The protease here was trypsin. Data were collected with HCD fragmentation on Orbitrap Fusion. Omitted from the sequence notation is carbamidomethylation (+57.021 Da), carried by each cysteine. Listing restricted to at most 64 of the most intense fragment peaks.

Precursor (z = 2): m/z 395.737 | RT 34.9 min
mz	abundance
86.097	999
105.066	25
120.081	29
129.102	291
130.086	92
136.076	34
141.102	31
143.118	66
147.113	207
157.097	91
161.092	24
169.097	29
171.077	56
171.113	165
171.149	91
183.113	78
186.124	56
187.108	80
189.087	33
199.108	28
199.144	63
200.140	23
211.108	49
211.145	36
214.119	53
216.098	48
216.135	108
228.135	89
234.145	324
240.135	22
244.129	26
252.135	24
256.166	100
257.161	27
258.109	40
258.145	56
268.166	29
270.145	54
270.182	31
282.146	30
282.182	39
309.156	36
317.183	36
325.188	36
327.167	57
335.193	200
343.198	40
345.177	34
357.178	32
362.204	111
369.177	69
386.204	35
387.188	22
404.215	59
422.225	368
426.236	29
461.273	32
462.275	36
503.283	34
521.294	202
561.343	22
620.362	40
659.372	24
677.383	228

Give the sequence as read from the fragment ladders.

Precursor record: m/z 395.737 | charge 2+ | neutral mass 789.459 Da.

y ions, from the C-terminus, starting at water plus a proton (19.018):
y1 147.113: +128.095 = K
y2 234.145: +87.032 = S
y3 335.193: +101.048 = T
y4 422.225: +87.032 = S
y5 521.294: +99.069 = V
y6 620.362: +99.068 = V
y7 677.383: +57.021 = G
From: last y ion; to: whole peptide (MH+); difference: 113.08 = L/I

b ladder from the N-terminus, baseline proton = 1.007:
b2 171.113: +170.106 = a gap, perhaps A + V, or G + L/I
b3 270.182: +99.069 = V

matched_peptide = IGVVSTSK; calculated_mass = 789.460 Da. The masses do not tell L from I, so that choice is not read from the ladders.

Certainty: 99%
Assigned peaks: 86.097 [imm(L/I)], 422.225 [y4+], 234.145 [y2+], 129.102 [y1-H2O+], 677.383 [y7+], 147.113 [y1+], 521.294 [y5+], 335.193 [y3+], 171.113 [b2+], 216.135 [y2-H2O+], 256.166 [int. GVV], 130.086 [y1-NH3+], 157.097 [int. GV], 171.149 [int. VV-CO], 187.108 [int. VS], 143.118 [a2+], 199.144 [int. VV], 404.215 [y4-H2O+], 171.077 [int. ST-H2O], 620.362 [y6+], 343.198 [int. GVVS], 317.183 [y3-H2O+], 503.283 [y5-H2O+], 189.087 [int. ST], 270.182 [b3+], 169.097 [int. VS-H2O], 659.372 [y7-H2O+], 161.092 [int. ST-CO]